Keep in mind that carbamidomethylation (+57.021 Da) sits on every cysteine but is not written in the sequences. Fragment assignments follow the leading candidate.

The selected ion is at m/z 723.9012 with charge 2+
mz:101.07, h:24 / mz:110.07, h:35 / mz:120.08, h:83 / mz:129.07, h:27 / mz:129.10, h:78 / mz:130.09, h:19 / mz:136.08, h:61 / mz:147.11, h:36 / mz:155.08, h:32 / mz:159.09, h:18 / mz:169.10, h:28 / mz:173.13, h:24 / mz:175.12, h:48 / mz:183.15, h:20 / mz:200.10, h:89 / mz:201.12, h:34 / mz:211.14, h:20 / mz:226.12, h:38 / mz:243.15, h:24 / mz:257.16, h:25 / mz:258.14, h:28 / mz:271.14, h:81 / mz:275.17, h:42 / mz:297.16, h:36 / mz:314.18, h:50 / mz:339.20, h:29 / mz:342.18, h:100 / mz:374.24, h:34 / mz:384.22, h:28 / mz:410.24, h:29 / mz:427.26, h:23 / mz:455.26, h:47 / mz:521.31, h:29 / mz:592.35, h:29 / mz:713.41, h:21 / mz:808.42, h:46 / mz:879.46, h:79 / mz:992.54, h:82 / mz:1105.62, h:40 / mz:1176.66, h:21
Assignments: y1 (147.11), y2 (275.17), y3 (374.24), y4 (521.31), y5 (592.35), y7 (808.42), y8 (879.46), y9 (992.54), y10 (1105.62), y11 (1176.66), b2 (129.07), b3 (200.10), b4 (271.14), b5 (342.18), b6 (455.26), y1-H2O (129.10), y1-NH3 (130.09), y2-H2O (257.16), y2-NH3 (258.14), a2 (101.07), a4 (243.15), a5 (314.18), a6 (427.26), Imm-F (120.08)
Best match: GAAAAILASEAFVQK [99%]
Mods: none; Elemental formula: C65H107N17O20; Calculated monoisotopic mass: 1445.7878 Da; Precursor mass error: +0.0 ppm; Bonds covered: 12 of 14; Protein match: Sterol carrier protein 2 (SCP2, P22307); Residues: 230-244; Species: Homo sapiens; Residues whose order the peaks leave open: G1-A2, S9-E10

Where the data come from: Taxon: Homo sapiens. Experimental condition: material: liver tissue; method: LC-MS/MS, Q Exactive HF. Fragmentation type: HCD.